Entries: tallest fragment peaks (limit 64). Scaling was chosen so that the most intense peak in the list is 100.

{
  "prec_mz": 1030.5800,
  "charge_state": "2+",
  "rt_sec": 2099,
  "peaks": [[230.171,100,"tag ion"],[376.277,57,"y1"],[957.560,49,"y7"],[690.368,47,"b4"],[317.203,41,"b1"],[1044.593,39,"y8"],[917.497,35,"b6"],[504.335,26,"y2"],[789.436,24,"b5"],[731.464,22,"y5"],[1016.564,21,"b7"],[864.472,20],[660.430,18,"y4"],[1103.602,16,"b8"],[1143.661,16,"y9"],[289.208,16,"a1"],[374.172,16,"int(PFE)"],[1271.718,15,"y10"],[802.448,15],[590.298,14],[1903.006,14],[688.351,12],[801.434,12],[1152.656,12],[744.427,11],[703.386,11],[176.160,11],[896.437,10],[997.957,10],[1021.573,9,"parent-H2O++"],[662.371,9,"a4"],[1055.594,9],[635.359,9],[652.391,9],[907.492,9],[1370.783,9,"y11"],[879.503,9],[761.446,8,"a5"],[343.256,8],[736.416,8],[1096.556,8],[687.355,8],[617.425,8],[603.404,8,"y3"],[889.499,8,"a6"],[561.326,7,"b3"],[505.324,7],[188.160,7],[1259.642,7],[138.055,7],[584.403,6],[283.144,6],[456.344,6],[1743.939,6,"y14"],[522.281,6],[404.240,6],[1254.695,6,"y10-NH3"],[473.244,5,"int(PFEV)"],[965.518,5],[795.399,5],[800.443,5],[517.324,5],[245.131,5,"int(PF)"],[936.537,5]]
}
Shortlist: {"(+229.16)-SPFEVQVSPEAGVQK(+229.16)": "99%"}
Formula: C87[13C]8H152N20[15N]2O28 | Theoretical neutral mass: 2059.1356 Da | Precursor error: +4.8 ppm | Bond coverage: 12 of 14 | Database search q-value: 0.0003 | Protein match: Filamin-C (FLNC, Q14315) | Location: 559-573 | Taxon: Homo sapiens | Measured neutral mass: 2059.145 Da | Residues whose order the peaks leave open: P2-F3, P9-E10
Likely also present: (+229.16)-LLQC(+57.02)YPPPEDAAVK(+229.16), 2+, precursor 1030.07. Ions: b3 584.403, b4 744.427, b5 907.492, y8 1055.594, y9 1152.656

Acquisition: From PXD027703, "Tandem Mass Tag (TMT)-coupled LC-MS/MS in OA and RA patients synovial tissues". The sample material stems from Homo sapiens. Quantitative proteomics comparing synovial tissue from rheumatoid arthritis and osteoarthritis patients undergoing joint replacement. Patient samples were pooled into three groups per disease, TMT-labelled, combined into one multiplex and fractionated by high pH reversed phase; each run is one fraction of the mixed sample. Synovial tissue lysed in SDT buffer (SDS, Tris, DTT), trypsin digestion, TMT labelling, high pH reversed-phase fractionation into fractions, LC-MS/MS on Q Exactive. Experimental condition: run type: fraction series; material: synovial tissue; mixed groups: rheumatoid arthritis pools and osteoarthritis pools; extract: high pH reversed-phase peptide fraction. The protease here was trypsin. Mass spectrometer: Q Exactive. Fragmentation method: HCD.